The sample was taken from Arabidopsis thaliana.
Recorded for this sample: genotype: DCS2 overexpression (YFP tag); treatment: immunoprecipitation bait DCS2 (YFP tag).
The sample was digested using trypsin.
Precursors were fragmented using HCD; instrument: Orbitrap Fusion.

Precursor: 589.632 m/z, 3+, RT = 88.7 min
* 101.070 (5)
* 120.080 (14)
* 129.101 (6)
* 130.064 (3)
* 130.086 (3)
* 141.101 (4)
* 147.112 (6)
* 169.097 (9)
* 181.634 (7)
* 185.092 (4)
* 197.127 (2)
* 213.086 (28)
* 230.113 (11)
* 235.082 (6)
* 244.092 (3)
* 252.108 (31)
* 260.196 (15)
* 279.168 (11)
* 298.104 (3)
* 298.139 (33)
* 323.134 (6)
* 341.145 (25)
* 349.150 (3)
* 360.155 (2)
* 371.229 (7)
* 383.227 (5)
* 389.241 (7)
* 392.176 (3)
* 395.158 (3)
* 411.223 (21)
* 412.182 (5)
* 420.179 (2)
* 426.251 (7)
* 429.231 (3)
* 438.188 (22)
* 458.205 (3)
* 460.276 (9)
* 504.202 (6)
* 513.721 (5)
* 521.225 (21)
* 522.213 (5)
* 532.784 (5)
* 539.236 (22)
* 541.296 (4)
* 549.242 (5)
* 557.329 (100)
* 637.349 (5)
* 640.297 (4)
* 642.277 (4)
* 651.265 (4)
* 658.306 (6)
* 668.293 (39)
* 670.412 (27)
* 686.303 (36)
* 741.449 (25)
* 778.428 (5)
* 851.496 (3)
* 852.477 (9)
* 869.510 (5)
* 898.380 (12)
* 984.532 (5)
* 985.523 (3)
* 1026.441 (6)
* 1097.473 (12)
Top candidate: NHWTFPDQALPAELK - confident, 99%
Modifications: none
Chemical formula: C82H119N21O23
Intensity explained: 88%
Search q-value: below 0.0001
Measured neutral mass: 1765.874 Da
Residues whose order the peaks leave open: N1-H2
Fragment assignments: 147.112: y1, 260.196: y2, 389.241: y3, 460.276: y4, 557.329: y5, 279.168: y5++, 670.412: y6, 741.449: y7, 371.229: y7++, 869.510: y8, 984.532: y9, 541.296: y10++, 252.108: b2, 438.188: b3, 539.236: b4, 686.303: b5, 898.380: b7, 1026.441: b8, 513.721: b8++, 1097.473: b9, 549.242: b9++, 129.101: y1-H2O, 130.086: y1-NH3, 851.496: y8-H2O, 852.477: y8-NH3, 426.251: y8-H2O++, 532.784: y10-NH3++, 235.082: b2-NH3, 420.179: b3-H2O, 521.225: b4-H2O, 522.213: b4-NH3, 668.293: b5-H2O, 658.306: a5, 141.101: int. PA-CO, 169.097: int. PA, 185.092: int. PD-CO, 213.086: int. PD, 244.092: int. DQ, 298.139: int. PAE, 341.145: int. PDQ, 360.155: int. FPD, 411.223: int. LPAE, 412.182: int. PDQA, 101.070: imm. Q, 120.080: imm. F